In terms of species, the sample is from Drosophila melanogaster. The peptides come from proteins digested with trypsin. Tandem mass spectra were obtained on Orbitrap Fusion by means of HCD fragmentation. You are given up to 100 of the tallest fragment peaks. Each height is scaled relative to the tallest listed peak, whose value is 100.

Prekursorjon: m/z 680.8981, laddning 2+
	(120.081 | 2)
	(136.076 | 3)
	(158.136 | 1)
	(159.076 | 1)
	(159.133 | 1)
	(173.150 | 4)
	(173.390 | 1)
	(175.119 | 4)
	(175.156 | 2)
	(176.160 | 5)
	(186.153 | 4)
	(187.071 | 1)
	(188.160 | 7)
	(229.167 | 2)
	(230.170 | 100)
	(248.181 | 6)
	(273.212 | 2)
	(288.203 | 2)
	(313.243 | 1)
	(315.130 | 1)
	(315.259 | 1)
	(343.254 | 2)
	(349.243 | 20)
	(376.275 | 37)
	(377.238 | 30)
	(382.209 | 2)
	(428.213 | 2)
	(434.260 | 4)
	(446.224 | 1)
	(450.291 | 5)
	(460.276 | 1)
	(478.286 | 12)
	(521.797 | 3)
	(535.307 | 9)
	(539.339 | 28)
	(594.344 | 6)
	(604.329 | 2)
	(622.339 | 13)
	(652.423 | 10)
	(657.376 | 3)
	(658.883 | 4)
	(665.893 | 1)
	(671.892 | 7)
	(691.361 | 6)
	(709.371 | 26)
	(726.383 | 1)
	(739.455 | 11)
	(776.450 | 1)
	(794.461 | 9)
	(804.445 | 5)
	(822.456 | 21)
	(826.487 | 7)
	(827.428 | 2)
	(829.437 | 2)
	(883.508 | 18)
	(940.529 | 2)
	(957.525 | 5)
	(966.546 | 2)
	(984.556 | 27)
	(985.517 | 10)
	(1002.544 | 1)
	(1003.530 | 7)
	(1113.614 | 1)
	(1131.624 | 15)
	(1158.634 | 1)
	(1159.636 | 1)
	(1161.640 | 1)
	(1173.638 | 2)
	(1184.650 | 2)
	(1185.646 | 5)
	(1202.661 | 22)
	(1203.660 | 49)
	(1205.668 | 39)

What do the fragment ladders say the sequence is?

The precursor ion at m/z 680.8981 carries charge 2+, so its neutral mass is 1359.782 Da.

The y ions, taken from the C-terminus, build up from water plus a proton (19.018):
y1 376.275: +357.257 = K(+229.16)
y2 539.339: +163.064 = Y
y3 652.423: +113.084 = L/I
y4 739.455: +87.032 = S
y5 826.487: +87.032 = S
y6 883.508: +57.021 = G
y7 984.556: +101.048 = T
Whole peptide (MH+) minus the last y ion: 376.23 = F with the terminal +229.16

b ladder, read from the N-terminal end, beginning with a proton (1.007):
b1 377.238: +376.231 = F with the terminal +229.16
b2 478.286: +101.048 = T
b3 535.307: +57.021 = G
b4 622.339: +87.032 = S
b5 709.371: +87.032 = S
b6 822.456: +113.085 = L/I
b7 985.517: +163.061 = Y
Mass difference, last b ion to MH+ minus H2O: 357.26 = K(+229.16)

This spectrum was matched to (+229.16)-FTGSSLYK(+229.16), which has a computed mass of 1359.780 Da. The masses do not tell L from I, so that choice is not read from the ladders.

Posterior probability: 99%
Matched peaks:
cleaved tag	230.170
y1	376.275
b1	377.238
y2	539.339
y7	984.556
b5	709.371
b6	822.456
a1	349.243
y6	883.508
b4	622.339
b2	478.286
y4	739.455
y3	652.423
b7	985.517
b3	535.307
a6	794.461
parent-H2O++	671.892
y5	826.487
b5-H2O	691.361
a4	594.344
b6-H2O	804.445
a2	450.291
a7	957.525
Y immonium	136.076
y7-H2O	966.546
F immonium	120.081
b4-H2O	604.329
b2-H2O	460.276
TG internal	159.076